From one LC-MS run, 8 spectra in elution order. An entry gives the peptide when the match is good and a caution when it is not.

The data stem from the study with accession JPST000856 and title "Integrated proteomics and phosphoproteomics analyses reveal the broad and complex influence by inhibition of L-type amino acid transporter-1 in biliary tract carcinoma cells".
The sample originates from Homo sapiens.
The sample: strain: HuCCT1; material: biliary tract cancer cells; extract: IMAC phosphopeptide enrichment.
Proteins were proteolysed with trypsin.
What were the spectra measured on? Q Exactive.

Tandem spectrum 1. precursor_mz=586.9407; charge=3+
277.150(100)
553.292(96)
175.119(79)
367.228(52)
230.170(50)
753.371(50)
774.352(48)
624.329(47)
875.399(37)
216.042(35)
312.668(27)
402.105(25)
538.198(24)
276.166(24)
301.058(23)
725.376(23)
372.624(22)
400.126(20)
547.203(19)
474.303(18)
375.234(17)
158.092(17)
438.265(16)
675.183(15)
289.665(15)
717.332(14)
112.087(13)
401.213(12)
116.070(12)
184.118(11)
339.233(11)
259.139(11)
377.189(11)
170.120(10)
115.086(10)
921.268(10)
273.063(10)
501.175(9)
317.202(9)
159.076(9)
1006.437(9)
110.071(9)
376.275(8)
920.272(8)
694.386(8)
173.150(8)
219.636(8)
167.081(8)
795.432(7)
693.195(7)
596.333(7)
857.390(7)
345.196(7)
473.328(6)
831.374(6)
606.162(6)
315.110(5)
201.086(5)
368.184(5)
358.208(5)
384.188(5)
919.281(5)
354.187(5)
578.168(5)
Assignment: [TMT6plex]-HADAEMTGY[Phospho]VVTR [0.99]
Assignments:
277.150(100) = b3^2
553.292(96) = b3
175.119(79) = y1
367.228(52) = b1
230.170(50) = cleaved tag
753.371(50) = b5
774.352(48) = y6
624.329(47) = b4
875.399(37) = y7
216.042(35) = imm. Y(ph)
312.668(27) = b4^2
402.105(25) = TGY[Phospho] internal
538.198(24) = ?
276.166(24) = y2
301.058(23) = GY[Phospho] internal
725.376(23) = a5
372.624(22) = ?
400.126(20) = GY[Phospho]V internal
547.203(19) = ?
474.303(18) = y4
375.234(17) = y3
158.092(17) = y1-NH3
438.265(16) = b2
675.183(15) = ?
289.665(15) = ?
717.332(14) = y5
112.087(13) = imm. R-NH3
401.213(12) = ?
116.070(12) = ?
184.118(11) = b1^2
339.233(11) = a1
259.139(11) = y2-NH3
377.189(11) = b5^2
170.120(10) = ?
115.086(10) = ?
921.268(10) = ?
273.063(10) = GY[Phospho]-CO internal
501.175(9) = TGY[Phospho]V internal
317.202(9) = ?
159.076(9) = TG internal
1006.437(9) = y8
110.071(9) = imm. H
376.275(8) = ?
920.272(8) = ?
694.386(8) = ?
173.150(8) = ?
219.636(8) = b2^2
167.081(8) = ?
795.432(7) = ?
693.195(7) = ?
596.333(7) = a4
857.390(7) = y7-H2O
345.196(7) = ?
473.328(6) = ?
831.374(6) = ?
606.162(6) = ?
315.110(5) = ?
201.086(5) = AE internal
368.184(5) = b5-H2O^2
358.208(5) = y3-NH3
384.188(5) = ?
919.281(5) = ?
354.187(5) = ?
578.168(5) = ?

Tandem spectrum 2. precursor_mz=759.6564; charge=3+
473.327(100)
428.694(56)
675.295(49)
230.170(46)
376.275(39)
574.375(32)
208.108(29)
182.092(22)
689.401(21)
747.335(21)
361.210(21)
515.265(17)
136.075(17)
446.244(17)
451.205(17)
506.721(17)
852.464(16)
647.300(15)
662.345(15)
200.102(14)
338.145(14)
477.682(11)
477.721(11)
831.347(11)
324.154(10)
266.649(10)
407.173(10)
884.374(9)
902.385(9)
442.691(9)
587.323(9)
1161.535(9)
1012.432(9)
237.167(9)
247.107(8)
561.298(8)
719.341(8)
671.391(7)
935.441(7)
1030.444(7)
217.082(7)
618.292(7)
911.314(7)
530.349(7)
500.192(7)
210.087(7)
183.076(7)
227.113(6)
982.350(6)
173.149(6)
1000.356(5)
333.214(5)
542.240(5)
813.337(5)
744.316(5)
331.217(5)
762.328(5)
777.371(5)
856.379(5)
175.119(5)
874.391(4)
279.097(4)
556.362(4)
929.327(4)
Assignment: [TMT6plex]-TDS[Phospho]C[Carbamidomethyl]SS[Phospho]AQAQYDTPK[TMT6plex] [0.85]; [TMT6plex]-TDSC[Carbamidomethyl]S[Phospho]S[Phospho]AQAQYDTPK[TMT6plex] [0.05]
Localization is not certain.
Assignments for the first candidate:
473.327(100) = y2
428.694(56) = ?
675.295(49) = b4-H3PO4
230.170(46) = cleaved tag
376.275(39) = y1
574.375(32) = y3
208.108(29) = ?
182.092(22) = ?
689.401(21) = y4
747.335(21) = ?
361.210(21) = ?
515.265(17) = b3-H3PO4
136.075(17) = imm. Y
446.244(17) = b2
451.205(17) = ?
506.721(17) = ?
852.464(16) = y5
647.300(15) = ?
662.345(15) = ?
200.102(14) = ?
338.145(14) = ?
477.682(11) = ?
477.721(11) = ?
831.347(11) = ?
324.154(10) = ?
266.649(10) = ?
407.173(10) = ?
884.374(9) = ?
902.385(9) = ?
442.691(9) = ?
587.323(9) = ?
1161.535(9) = ?
1012.432(9) = ?
237.167(9) = y2^2
247.107(8) = ?
561.298(8) = ?
719.341(8) = ?
671.391(7) = y4-H2O
935.441(7) = ?
1030.444(7) = ?
217.082(7) = ?
618.292(7) = ?
911.314(7) = ?
530.349(7) = ?
500.192(7) = ?
210.087(7) = ?
183.076(7) = ?
227.113(6) = ?
982.350(6) = ?
173.149(6) = ?
1000.356(5) = b7-H3PO4
333.214(5) = ?
542.240(5) = ?
813.337(5) = ?
744.316(5) = ?
331.217(5) = b1
762.328(5) = b5-H3PO4
777.371(5) = ?
856.379(5) = ?
175.119(5) = ?
874.391(4) = ?
279.097(4) = ?
556.362(4) = y3-H2O
929.327(4) = b6-H3PO4

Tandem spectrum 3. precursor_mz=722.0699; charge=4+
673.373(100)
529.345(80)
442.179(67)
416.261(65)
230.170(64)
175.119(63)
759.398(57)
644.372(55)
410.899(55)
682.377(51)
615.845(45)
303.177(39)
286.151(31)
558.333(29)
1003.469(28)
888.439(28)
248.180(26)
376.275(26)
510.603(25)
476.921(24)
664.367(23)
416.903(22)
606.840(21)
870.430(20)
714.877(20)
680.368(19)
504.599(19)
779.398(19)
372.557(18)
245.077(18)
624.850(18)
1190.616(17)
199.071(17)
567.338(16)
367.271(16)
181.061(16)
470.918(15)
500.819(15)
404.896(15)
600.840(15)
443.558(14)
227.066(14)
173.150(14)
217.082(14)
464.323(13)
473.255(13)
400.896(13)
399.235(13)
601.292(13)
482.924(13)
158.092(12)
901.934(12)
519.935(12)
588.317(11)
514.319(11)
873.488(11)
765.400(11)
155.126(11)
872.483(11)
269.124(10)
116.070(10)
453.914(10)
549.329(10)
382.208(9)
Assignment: [TMT6plex]-RK[TMT6plex]TSS[Phospho]DDES[Phospho]EEDEDDLLQR [0.55]; [TMT6plex]-RK[TMT6plex]TS[Phospho]SDDES[Phospho]EEDEDDLLQR [0.30]; [TMT6plex]-RK[TMT6plex]T[Phospho]SSDDES[Phospho]EEDEDDLLQR [0.15]
Localization is not certain.
Assignments for the first candidate:
673.373(100) = ?
529.345(80) = y4
442.179(67) = ?
416.261(65) = y3
230.170(64) = cleaved tag
175.119(63) = y1
759.398(57) = y6
644.372(55) = y5
410.899(55) = ?
682.377(51) = ?
615.845(45) = b7-H3PO4^2
303.177(39) = y2
286.151(31) = y2-NH3
558.333(29) = b6-H3PO4^2
1003.469(28) = y8
888.439(28) = y7
248.180(26) = ?
376.275(26) = ?
510.603(25) = ?
476.921(24) = ?
664.367(23) = ?
416.903(22) = ?
606.840(21) = ?
870.430(20) = y7-H2O
714.877(20) = ?
680.368(19) = b8-H3PO4^2
504.599(19) = ?
779.398(19) = ?
372.557(18) = ?
245.077(18) = ?
624.850(18) = ?
1190.616(17) = ?
199.071(17) = ?
567.338(16) = ?
367.271(16) = ?
181.061(16) = ?
470.918(15) = ?
500.819(15) = b5-H3PO4^2
404.896(15) = ?
600.840(15) = ?
443.558(14) = b7^3
227.066(14) = ?
173.150(14) = ?
217.082(14) = ?
464.323(13) = ?
473.255(13) = ?
400.896(13) = ?
399.235(13) = y3-NH3
601.292(13) = ?
482.924(13) = ?
158.092(12) = y1-NH3
901.934(12) = ?
519.935(12) = ?
588.317(11) = ?
514.319(11) = ?
873.488(11) = ?
765.400(11) = ?
155.126(11) = ?
872.483(11) = ?
269.124(10) = ?
116.070(10) = ?
453.914(10) = ?
549.329(10) = ?
382.208(9) = ?

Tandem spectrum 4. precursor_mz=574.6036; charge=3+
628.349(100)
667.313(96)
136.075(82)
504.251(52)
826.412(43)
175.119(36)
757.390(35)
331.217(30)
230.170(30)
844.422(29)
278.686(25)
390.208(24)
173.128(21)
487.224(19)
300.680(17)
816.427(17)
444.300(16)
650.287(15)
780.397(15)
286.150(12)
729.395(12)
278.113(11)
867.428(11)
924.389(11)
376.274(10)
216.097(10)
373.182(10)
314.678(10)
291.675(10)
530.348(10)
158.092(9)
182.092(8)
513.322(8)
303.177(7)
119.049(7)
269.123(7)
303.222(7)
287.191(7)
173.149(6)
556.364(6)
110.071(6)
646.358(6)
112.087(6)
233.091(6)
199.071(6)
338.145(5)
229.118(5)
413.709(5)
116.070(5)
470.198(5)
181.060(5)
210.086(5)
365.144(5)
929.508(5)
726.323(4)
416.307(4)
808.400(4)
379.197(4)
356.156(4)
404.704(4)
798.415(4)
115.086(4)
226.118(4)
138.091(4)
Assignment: [TMT6plex]-TLS[Phospho]DESIYNSQR [0.99]
Assignments:
628.349(100) = b4-H3PO4
667.313(96) = y5
136.075(82) = imm. Y
504.251(52) = y4
826.412(43) = ?
175.119(36) = y1
757.390(35) = b5-H3PO4
331.217(30) = b1
230.170(30) = cleaved tag
844.422(29) = b6-H3PO4
278.686(25) = ?
390.208(24) = y3
173.128(21) = ?
487.224(19) = y4-NH3
300.680(17) = ?
816.427(17) = ?
444.300(16) = b2
650.287(15) = y5-NH3
780.397(15) = y6
286.150(12) = y2-NH3
729.395(12) = ?
278.113(11) = YN internal
867.428(11) = y7
924.389(11) = b6-H2O
376.274(10) = ?
216.097(10) = SQ internal
373.182(10) = y3-NH3
314.678(10) = ?
291.675(10) = ?
530.348(10) = ?
158.092(9) = y1-NH3
182.092(8) = ?
513.322(8) = b3-H3PO4
303.177(7) = y2
119.049(7) = ?
269.123(7) = ?
303.222(7) = a1
287.191(7) = ?
173.149(6) = ?
556.364(6) = ?
110.071(6) = ?
646.358(6) = ?
112.087(6) = imm. R-NH3
233.091(6) = ?
199.071(6) = ?
338.145(5) = ?
229.118(5) = ?
413.709(5) = ?
116.070(5) = ?
470.198(5) = ?
181.060(5) = ?
210.086(5) = ?
365.144(5) = YNS internal
929.508(5) = ?
726.323(4) = b4
416.307(4) = a2
808.400(4) = ?
379.197(4) = ?
356.156(4) = ?
404.704(4) = ?
798.415(4) = ?
115.086(4) = ?
226.118(4) = ?
138.091(4) = ?

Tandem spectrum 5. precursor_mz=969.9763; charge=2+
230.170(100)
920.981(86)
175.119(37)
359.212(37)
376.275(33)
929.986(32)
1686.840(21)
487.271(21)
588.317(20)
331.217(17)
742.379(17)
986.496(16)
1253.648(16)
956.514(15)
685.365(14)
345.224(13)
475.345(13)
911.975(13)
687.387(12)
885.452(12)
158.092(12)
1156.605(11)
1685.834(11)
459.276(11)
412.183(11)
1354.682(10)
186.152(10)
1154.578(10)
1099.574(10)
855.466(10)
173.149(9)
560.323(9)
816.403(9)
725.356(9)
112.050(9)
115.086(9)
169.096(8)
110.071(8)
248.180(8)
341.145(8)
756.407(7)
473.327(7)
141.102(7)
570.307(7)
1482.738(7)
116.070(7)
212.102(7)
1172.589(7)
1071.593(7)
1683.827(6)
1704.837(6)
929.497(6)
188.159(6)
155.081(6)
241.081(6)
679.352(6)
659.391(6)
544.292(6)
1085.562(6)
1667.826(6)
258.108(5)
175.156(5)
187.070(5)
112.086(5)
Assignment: [TMT6plex]-EQTVS[Phospho]ETLGPGGEAVR [0.85]; [TMT6plex]-EQT[Phospho]VSETLGPGGEAVR [0.10]
Localization is not certain.
Assignments for the first candidate:
230.170(100) = cleaved tag
920.981(86) = parent-H3PO4^2
175.119(37) = y1
359.212(37) = b1
376.275(33) = ?
929.986(32) = ?
1686.840(21) = ?
487.271(21) = b2
588.317(20) = b3
331.217(17) = a1
742.379(17) = y8
986.496(16) = b7-H3PO4
1253.648(16) = b10-H3PO4
956.514(15) = y10
685.365(14) = y7
345.224(13) = y3
475.345(13) = ?
911.975(13) = ?
687.387(12) = b4
885.452(12) = b6-H3PO4
158.092(12) = y1-NH3
1156.605(11) = b9-H3PO4
1685.834(11) = ?
459.276(11) = a2
412.183(11) = PGGEA internal
1354.682(10) = y14-H3PO4
186.152(10) = ?
1154.578(10) = y12-H3PO4
1099.574(10) = b8-H3PO4
855.466(10) = y9
173.149(9) = ?
560.323(9) = a3
816.403(9) = ?
725.356(9) = y8-NH3
112.050(9) = ?
115.086(9) = ?
169.096(8) = ?
110.071(8) = ?
248.180(8) = ?
341.145(8) = PGGE internal
756.407(7) = b5-H3PO4
473.327(7) = ?
141.102(7) = ?
570.307(7) = b3-H2O
1482.738(7) = ?
116.070(7) = ?
212.102(7) = GPG internal
1172.589(7) = ?
1071.593(7) = ?
1683.827(6) = ?
1704.837(6) = ?
929.497(6) = ?
188.159(6) = ?
155.081(6) = GP internal
241.081(6) = ?
679.352(6) = ?
659.391(6) = a4
544.292(6) = ?
1085.562(6) = y11
1667.826(6) = ?
258.108(5) = GEA internal
175.156(5) = ?
187.070(5) = GE internal
112.086(5) = imm. R-NH3

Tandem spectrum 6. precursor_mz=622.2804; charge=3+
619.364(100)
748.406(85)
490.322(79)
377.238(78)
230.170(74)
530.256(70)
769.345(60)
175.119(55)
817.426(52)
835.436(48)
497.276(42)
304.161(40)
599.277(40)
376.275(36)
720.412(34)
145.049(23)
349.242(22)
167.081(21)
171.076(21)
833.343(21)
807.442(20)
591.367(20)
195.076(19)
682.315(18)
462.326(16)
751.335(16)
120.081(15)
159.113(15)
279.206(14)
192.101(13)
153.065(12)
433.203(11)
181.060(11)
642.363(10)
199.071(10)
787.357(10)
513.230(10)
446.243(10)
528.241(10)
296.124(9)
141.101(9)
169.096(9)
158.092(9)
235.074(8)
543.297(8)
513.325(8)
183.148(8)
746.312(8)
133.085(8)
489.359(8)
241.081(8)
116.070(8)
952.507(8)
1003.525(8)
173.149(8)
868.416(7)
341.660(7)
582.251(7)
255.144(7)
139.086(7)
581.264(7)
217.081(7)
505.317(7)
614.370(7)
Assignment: [TMT6plex]-FLEESVSM[Oxidation]S[Phospho]PEER [0.98]
Assignments:
619.364(100) = b3
748.406(85) = b4
490.322(79) = b2
377.238(78) = b1
230.170(74) = cleaved tag
530.256(70) = y4
769.345(60) = ?
175.119(55) = y1
817.426(52) = b5-H2O
835.436(48) = b5
497.276(42) = ?
304.161(40) = y2
599.277(40) = y5-H3PO4
376.275(36) = ?
720.412(34) = a4
145.049(23) = ?
349.242(22) = a1
167.081(21) = ?
171.076(21) = ?
833.343(21) = y7-H3PO4
807.442(20) = a5
591.367(20) = a3
195.076(19) = ?
682.315(18) = ?
462.326(16) = a2
751.335(16) = ?
120.081(15) = imm. F
159.113(15) = ?
279.206(14) = ?
192.101(13) = ?
153.065(12) = ?
433.203(11) = y3
181.060(11) = ?
642.363(10) = ?
199.071(10) = ES-H2O internal
787.357(10) = ?
513.230(10) = y4-NH3
446.243(10) = ?
528.241(10) = ?
296.124(9) = ?
141.101(9) = ?
169.096(9) = ?
158.092(9) = y1-NH3
235.074(8) = SM[Oxidation] internal
543.297(8) = ?
513.325(8) = ?
183.148(8) = ?
746.312(8) = y6-H3PO4
133.085(8) = ?
489.359(8) = ?
241.081(8) = ?
116.070(8) = ?
952.507(8) = ?
1003.525(8) = b7-H2O
173.149(8) = ?
868.416(7) = ?
341.660(7) = ?
582.251(7) = ?
255.144(7) = ?
139.086(7) = ?
581.264(7) = ?
217.081(7) = ES internal
505.317(7) = ?
614.370(7) = ?

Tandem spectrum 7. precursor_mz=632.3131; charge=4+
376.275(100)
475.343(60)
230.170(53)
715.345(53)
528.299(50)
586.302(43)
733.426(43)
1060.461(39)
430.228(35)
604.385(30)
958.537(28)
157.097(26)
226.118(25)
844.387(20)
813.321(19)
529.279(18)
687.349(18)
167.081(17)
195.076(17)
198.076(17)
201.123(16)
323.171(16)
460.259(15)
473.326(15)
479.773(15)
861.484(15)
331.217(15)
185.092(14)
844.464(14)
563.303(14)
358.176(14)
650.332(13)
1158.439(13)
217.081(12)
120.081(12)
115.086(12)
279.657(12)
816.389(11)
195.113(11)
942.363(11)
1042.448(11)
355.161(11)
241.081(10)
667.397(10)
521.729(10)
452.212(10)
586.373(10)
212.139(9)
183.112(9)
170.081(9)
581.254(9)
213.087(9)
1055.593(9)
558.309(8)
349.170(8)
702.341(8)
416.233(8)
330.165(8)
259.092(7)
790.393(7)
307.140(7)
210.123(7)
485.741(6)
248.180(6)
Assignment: [TMT6plex]-TES[Phospho]GEETDLISPPQEEVK[TMT6plex] [0.99]
Assignments:
376.275(100) = y1
475.343(60) = y2
230.170(53) = cleaved tag
715.345(53) = b5-H3PO4
528.299(50) = y7^2
586.302(43) = b4-H3PO4
733.426(43) = y4
1060.461(39) = b8-H3PO4
430.228(35) = ?
604.385(30) = y3
958.537(28) = y6
157.097(26) = SP-CO internal
226.118(25) = PQ internal
844.387(20) = b6-H3PO4
813.321(19) = b5
529.279(18) = b3-H3PO4
687.349(18) = ?
167.081(17) = SP-H2O internal
195.076(17) = ?
198.076(17) = ?
201.123(16) = IS internal
323.171(16) = PPQ internal
460.259(15) = b2
473.326(15) = ?
479.773(15) = y6^2
861.484(15) = y5
331.217(15) = b1
185.092(14) = SP internal
844.464(14) = y5-NH3
563.303(14) = y8-NH3^2
358.176(14) = ?
650.332(13) = ?
1158.439(13) = b8
217.081(12) = TD internal
120.081(12) = ?
115.086(12) = ?
279.657(12) = ?
816.389(11) = ?
195.113(11) = PP internal
942.363(11) = b6
1042.448(11) = ?
355.161(11) = PQE internal
241.081(10) = EE-H2O internal
667.397(10) = ?
521.729(10) = ?
452.212(10) = PPQE internal
586.373(10) = y3-H2O
212.139(9) = ?
183.112(9) = IS-H2O internal
170.081(9) = ?
581.254(9) = PPQEE internal
213.087(9) = ?
1055.593(9) = y7
558.309(8) = ?
349.170(8) = ?
702.341(8) = ?
416.233(8) = ?
330.165(8) = TDL internal
259.092(7) = EE internal
790.393(7) = ?
307.140(7) = ?
210.123(7) = ?
485.741(6) = ?
248.180(6) = ?

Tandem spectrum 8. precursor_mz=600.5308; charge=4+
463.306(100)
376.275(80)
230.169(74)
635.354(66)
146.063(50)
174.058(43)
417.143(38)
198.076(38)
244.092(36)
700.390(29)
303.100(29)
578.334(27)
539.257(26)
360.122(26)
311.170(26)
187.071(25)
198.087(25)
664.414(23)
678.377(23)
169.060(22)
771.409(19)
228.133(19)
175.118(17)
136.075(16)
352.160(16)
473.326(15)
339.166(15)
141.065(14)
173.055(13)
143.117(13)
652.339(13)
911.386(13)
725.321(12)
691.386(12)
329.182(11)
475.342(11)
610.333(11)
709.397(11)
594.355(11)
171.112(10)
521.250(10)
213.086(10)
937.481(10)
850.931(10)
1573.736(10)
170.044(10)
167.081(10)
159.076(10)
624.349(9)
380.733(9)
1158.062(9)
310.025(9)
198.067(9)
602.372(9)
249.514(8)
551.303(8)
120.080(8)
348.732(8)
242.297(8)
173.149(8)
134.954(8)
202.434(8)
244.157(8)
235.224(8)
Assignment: [Acetyl]-MEGGLADGEPDRTS[Phospho]LLGDSK[TMT6plex] [0.60]; [Acetyl]-MEGGLADGEPDRT[Phospho]SLLGDSK[TMT6plex] [0.35]
Localization is not certain.
Assignments for the first candidate:
463.306(100) = y2
376.275(80) = y1
230.169(74) = cleaved tag
635.354(66) = y4
146.063(50) = a1
174.058(43) = b1
417.143(38) = b4
198.076(38) = ?
244.092(36) = EGG internal
700.390(29) = y11-H3PO4^2
303.100(29) = b2
578.334(27) = y3
539.257(26) = ?
360.122(26) = b3
311.170(26) = ?
187.071(25) = EG internal
198.087(25) = ?
664.414(23) = ?
678.377(23) = ?
169.060(22) = EG-H2O internal
771.409(19) = ?
228.133(19) = GGL internal
175.118(17) = ?
136.075(16) = ?
352.160(16) = ?
473.326(15) = ?
339.166(15) = ?
141.065(14) = ?
173.055(13) = DG internal
143.117(13) = GL-CO internal
652.339(13) = ?
911.386(13) = b17^2
725.321(12) = ?
691.386(12) = ?
329.182(11) = ?
475.342(11) = ?
610.333(11) = ?
709.397(11) = ?
594.355(11) = y9-H3PO4^2
171.112(10) = GL internal
521.250(10) = ?
213.086(10) = PD internal
937.481(10) = ?
850.931(10) = y14-H3PO4^2
1573.736(10) = ?
170.044(10) = ?
167.081(10) = ?
159.076(10) = EG-CO internal
624.349(9) = ?
380.733(9) = ?
1158.062(9) = ?
310.025(9) = ?
198.067(9) = ?
602.372(9) = ?
249.514(8) = ?
551.303(8) = ?
120.080(8) = ?
348.732(8) = ?
242.297(8) = ?
173.149(8) = ?
134.954(8) = ?
202.434(8) = ?
244.157(8) = ?
235.224(8) = ?